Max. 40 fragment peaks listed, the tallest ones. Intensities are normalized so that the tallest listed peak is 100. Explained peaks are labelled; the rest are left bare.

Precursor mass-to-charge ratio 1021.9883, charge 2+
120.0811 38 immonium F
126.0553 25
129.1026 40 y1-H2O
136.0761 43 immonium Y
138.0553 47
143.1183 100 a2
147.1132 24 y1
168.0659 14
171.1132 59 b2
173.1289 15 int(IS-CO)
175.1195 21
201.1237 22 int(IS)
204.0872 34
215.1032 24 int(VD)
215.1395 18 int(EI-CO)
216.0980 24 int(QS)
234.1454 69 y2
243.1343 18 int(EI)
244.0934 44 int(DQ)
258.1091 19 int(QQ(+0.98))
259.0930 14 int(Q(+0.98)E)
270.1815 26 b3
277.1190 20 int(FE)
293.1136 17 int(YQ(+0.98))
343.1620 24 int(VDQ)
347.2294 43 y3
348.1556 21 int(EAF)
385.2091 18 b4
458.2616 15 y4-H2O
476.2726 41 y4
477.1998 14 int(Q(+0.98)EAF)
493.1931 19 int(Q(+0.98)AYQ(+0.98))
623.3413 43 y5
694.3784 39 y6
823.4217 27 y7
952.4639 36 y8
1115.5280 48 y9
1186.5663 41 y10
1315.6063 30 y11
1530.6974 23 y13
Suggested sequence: GIVDQSQQ(+0.98)AYQ(+0.98)EAFEISK
Match confidence: very likely
Modifications: deamidation on Q8 and deamidation on Q11 | Chemical formula: C89H135N21O34 | Calculated monoisotopic mass: 2041.9480 Da | Precursor error: +6.9 ppm | Explained intensity: 89% | Bond coverage: 15 of 17 | Neutral mass: 2041.962 Da | Order not shown by the fragments: G1-I2, S6-Q7

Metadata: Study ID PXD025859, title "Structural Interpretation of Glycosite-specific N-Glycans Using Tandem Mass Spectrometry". Sample conditions: organism: Mus musculus; material: brain; treatment: sialidase. The proteins were cleaved with trypsin. Instrument and fragmentation method: Orbitrap Fusion Lumos, HCD.